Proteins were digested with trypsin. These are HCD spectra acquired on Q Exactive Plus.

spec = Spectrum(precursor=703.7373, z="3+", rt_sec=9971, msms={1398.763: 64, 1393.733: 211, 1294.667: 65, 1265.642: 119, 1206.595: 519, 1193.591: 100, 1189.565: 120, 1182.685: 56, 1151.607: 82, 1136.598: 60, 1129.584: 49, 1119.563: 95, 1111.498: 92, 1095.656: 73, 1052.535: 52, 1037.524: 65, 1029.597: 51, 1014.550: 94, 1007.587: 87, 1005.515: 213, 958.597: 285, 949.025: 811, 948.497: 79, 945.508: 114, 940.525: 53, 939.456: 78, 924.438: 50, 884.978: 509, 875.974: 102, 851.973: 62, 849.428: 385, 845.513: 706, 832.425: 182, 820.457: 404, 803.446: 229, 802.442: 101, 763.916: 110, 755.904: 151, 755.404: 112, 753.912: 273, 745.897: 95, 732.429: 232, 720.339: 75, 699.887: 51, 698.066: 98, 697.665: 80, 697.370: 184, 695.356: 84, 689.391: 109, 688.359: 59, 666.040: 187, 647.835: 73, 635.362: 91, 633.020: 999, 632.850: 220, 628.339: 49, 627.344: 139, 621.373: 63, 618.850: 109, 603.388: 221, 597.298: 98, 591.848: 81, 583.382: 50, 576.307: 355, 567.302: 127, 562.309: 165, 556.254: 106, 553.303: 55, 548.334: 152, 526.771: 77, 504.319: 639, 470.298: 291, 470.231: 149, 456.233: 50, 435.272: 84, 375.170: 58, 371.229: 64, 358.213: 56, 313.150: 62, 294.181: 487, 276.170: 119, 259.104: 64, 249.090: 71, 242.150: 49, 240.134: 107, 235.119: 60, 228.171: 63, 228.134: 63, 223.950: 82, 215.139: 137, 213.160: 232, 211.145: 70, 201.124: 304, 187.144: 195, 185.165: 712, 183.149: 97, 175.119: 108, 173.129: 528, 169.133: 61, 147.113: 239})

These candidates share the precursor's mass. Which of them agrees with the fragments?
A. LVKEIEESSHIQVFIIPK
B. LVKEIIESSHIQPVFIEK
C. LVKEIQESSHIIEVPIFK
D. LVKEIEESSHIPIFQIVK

Best fit: C

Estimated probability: 99%
Assigned peaks:
147.113,y1
183.149,internal-PI-CO
185.165,a2
211.145,internal-PI
213.160,b2
228.171,internal-VK
242.150,internal-IQ
276.170,y2-H2O
294.181,y2
358.213,internal-PIF
371.229,internal-KEI
470.298,b4
504.319,y4
548.334,y9 2+
567.302,b10-H2O 2+
576.307,b10 2+
583.382,b5
591.848,y10 2+
603.388,y5
632.850,b11 2+
633.020,y16 3+
635.362,y11 2+
666.040,y17 3+
689.391,b12 2+
698.066,parent-NH3 3+
699.887,y12 2+
732.429,y6
753.912,b13 2+
755.404,y13-NH3 2+
755.904,y13-NH3 2+ isotope
763.916,y13 2+
803.446,b14 2+
820.457,y14 2+
845.513,y7
851.973,b15 2+
875.974,y15-H2O 2+
884.978,y15 2+
949.025,y16 2+
958.597,y8
1014.550,b9
1095.656,y9
1151.607,b10
1182.685,y10
1398.763,y12